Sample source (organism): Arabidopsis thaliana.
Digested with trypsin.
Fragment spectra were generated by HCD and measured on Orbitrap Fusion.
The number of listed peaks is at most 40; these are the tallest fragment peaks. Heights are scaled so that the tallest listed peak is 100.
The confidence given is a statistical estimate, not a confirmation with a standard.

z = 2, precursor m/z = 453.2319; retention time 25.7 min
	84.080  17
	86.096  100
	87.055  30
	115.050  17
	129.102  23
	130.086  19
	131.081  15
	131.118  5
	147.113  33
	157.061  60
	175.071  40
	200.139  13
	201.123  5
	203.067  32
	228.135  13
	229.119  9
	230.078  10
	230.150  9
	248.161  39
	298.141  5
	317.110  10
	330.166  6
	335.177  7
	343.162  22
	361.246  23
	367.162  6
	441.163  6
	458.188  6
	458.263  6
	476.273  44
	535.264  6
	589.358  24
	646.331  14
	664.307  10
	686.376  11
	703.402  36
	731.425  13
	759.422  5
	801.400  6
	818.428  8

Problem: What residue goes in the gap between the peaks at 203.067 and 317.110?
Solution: The gap is 114.043, which matches asparagine (N), residue mass 114.043.

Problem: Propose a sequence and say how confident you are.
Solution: SDNIDLTK
Posterior probability: 0.99
Not ruled out: none close

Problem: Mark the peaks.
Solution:
86.096 imm L/I
476.273 y4
175.071 a2
248.161 y2
703.402 y6
147.113 y1
203.067 b2
87.055 imm N
589.358 y5
129.102 y1-H2O
361.246 y3
343.162 int. DNI
130.086 y1-NH3
84.080 imm K-NH3
200.139 int. NI-CO
228.135 int. NI
686.376 y6-NH3
230.078 int. DN
317.110 b3
230.150 y2-H2O
229.119 int. ID
818.428 y7
330.166 int. DLT
458.263 y4-H2O
801.400 y7-NH3
458.188 int. DNID
201.123 int. ID-CO

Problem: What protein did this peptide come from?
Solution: Heat shock 70 kDa protein 9, mitochondrial (HSP70-9, Q8GUM2), residues 291 to 298 (other genes whose proteins hold it: 1).

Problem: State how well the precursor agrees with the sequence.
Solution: The calculated m/z is 453.2324, so the error is -1.0 ppm.

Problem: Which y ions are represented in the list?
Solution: y1, y2, y3, y4, y5, y6 and y7.